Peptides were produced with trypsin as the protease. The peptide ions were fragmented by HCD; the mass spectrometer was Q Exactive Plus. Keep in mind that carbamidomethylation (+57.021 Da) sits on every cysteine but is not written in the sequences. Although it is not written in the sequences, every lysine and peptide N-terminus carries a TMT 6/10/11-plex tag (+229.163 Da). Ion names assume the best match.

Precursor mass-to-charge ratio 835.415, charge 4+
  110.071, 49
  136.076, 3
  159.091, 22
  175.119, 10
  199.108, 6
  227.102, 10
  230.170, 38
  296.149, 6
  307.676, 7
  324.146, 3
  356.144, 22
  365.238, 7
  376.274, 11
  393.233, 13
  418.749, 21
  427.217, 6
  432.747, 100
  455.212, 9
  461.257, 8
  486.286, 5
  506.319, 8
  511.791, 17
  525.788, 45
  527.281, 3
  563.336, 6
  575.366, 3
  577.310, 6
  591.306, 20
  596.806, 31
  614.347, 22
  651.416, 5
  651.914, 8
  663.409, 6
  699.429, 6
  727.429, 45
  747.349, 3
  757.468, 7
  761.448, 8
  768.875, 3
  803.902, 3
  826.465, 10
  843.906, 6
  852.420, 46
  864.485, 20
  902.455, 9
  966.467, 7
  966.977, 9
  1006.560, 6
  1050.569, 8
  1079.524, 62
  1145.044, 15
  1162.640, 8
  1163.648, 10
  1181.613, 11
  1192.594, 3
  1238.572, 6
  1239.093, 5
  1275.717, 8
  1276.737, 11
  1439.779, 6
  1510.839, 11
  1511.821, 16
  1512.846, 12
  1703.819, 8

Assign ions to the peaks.
* 376.274 = y1
* 575.366 = y3
* 761.448 = y4
* 1192.594 = y7
* 596.806 = y7^2+
* 747.349 = y10^2+
* 803.902 = y11^2+
* 1703.819 = y12
* 852.420 = y12^2+
* 966.467 = y14^2+
* 1079.524 = y16^2+
* 1145.044 = y17^2+
* 486.286 = b2
* 614.347 = b3
* 727.429 = b4
* 864.485 = b5
* 432.747 = b5^2+
* 1050.569 = b6
* 525.788 = b6^2+
* 1181.613 = b7
* 591.306 = b7^2+
* 768.875 = b10^2+
* 843.906 = y12-NH3^2+
* 699.429 = a4
* 199.108 = internal PE-CO
* 227.102 = internal PE
* 296.149 = internal HW-CO
* 324.146 = internal HW
* 356.144 = internal PEE
* 455.212 = internal PEEV
* 110.071 = immonium H
* 159.091 = immonium W
* 230.170 = tag ion
* 966.977 = y14^2+ 13C

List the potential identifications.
{"QQQIHWMPEEVPLGEDCRDWAQK": "near certain, 99%"}

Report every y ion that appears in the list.
y1, y3, y4, y7, y10, y11, y12, y14, y16 and y17.

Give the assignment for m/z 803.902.
That's y11^2+ at m/z 803.902, in other words the last 11 residues (LGEDCRDWAQK), charge 2+.